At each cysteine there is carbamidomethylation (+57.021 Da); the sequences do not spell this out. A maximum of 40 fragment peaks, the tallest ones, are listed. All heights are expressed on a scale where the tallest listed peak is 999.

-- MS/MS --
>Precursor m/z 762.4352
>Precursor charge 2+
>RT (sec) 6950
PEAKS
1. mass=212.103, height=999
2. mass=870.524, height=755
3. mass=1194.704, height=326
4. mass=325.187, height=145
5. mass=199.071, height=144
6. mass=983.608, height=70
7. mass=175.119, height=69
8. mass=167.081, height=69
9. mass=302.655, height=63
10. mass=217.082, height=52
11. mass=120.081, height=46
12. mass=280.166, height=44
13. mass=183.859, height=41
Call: ESIPNIPIQMLLR
Match confidence: 90%
Next best: none
Modifications: none | Formula: C68H118N18O19S | Error: +1.1 ppm | Cleavages seen: 5 of 12 | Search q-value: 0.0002 | Observed mass: 1522.856 Da
Assignments: 212.103 [int. PN], 870.524 [y7], 1194.704 [y10], 325.187 [int. IPN], 199.071 [b2-H2O], 983.608 [y8], 175.119 [y1], 217.082 [b2]

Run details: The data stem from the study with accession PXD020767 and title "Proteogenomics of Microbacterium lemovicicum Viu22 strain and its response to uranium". The sample under study is from Microbacterium sp. LEw-1055. Conditions of this sample: strain: Viu22. The peptides come from proteins digested with trypsin. Tandem mass spectra were obtained on Q Exactive HF.